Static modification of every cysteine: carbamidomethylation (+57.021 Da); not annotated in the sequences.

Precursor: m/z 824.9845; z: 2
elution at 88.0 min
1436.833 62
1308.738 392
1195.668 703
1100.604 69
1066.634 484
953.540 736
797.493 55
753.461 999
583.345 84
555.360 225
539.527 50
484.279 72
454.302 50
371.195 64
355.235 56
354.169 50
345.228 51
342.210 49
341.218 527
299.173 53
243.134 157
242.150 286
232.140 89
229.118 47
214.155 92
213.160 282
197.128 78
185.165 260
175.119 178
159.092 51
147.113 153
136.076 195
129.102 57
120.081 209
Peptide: VLQIELEAPTPILGR (firm)
Modified residues: none
Chemical formula: C75H129N19O22
Calculated monoisotopic mass: 1647.9560 Da
Precursor mass error: -0.9 ppm
Matched intensity: 77%
Bonds covered: 10 of 14
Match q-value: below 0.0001
Protein: Golgin candidate 6 (A0A3Q7IQD1)
Protein positions: 407-421
Organism: Solanum lycopersicum
Measured neutral mass: 1647.954 Da
Stretches of unproven order: V1-L2, E7-A8, P9-T10, P11-I12
Labelled peaks:
y1	175.119
a2	185.165
b2	213.160
internal-LQ-28	214.155
y2	232.140
internal-LQ	242.150
internal-IE	243.134
b3	341.218
y3	345.228
internal-LQI	355.235
internal-QIE	371.195
b4	454.302
internal-LQIE	484.279
y5	555.360
b5	583.345
y7	753.461
y9	953.540
y10	1066.634
y11	1195.668

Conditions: The biological source of the sample is Solanum lycopersicum. Digestion: trypsin. MS instrument: Q Exactive.